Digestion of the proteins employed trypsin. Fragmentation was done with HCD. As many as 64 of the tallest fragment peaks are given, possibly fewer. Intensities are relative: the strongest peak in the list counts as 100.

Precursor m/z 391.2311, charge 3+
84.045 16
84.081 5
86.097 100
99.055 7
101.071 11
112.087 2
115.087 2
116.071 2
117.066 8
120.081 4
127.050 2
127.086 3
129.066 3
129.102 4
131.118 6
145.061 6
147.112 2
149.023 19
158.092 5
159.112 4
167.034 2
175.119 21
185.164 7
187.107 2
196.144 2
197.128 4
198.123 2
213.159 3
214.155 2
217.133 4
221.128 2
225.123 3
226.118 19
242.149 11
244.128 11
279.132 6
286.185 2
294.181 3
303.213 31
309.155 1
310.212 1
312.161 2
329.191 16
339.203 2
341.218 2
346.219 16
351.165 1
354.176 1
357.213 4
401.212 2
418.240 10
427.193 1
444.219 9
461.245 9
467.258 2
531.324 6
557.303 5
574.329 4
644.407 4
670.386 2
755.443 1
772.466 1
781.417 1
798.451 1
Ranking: {"GSVLQILDK[+43.0058]R": 0.90}
PTMs: carbamylation on K9
Formula: C50H90N16O16
Explained intensity: 66%
Order not shown by the fragments: G1-S2, Q5-I6
Peak identities:
84.045 16 imm Q-NH3
84.081 5 ?
86.097 100 imm L/I
99.055 7 ?
101.071 11 imm Q
112.087 2 imm R-NH3
115.087 2 ?
116.071 2 ?
117.066 8 a2
120.081 4 ?
127.050 2 b2-H2O
127.086 3 ?
129.066 3 ?
129.102 4 ?
131.118 6 ?
145.061 6 b2
147.112 2 ?
149.023 19 ?
158.092 5 y1-NH3
159.112 4 internal SV-CO
167.034 2 ?
175.119 21 y1
185.164 7 internal VL-CO
187.107 2 internal SV
196.144 2 ?
197.128 4 ?
198.123 2 ?
213.159 3 internal VL
214.155 2 internal LQ-CO
217.133 4 ?
221.128 2 ?
225.123 3 ?
226.118 19 b3-H2O
242.149 11 internal LQ
244.128 11 b3
279.132 6 ?
286.185 2 ?
294.181 3 ?
303.213 31 ?
309.155 1 ?
310.212 1 ?
312.161 2 ?
329.191 16 y2-NH3
339.203 2 b4-H2O
341.218 2 internal VLQ
346.219 16 y2
351.165 1 ?
354.176 1 ?
357.213 4 b4
401.212 2 ?
418.240 10 ?
427.193 1 ?
444.219 9 y3-NH3
461.245 9 y3
467.258 2 b5-H2O
531.324 6 ?
557.303 5 y4-NH3
574.329 4 y4
644.407 4 ?
670.386 2 y5-NH3
755.443 1 ?
772.466 1 ?
781.417 1 ?
798.451 1 y6-NH3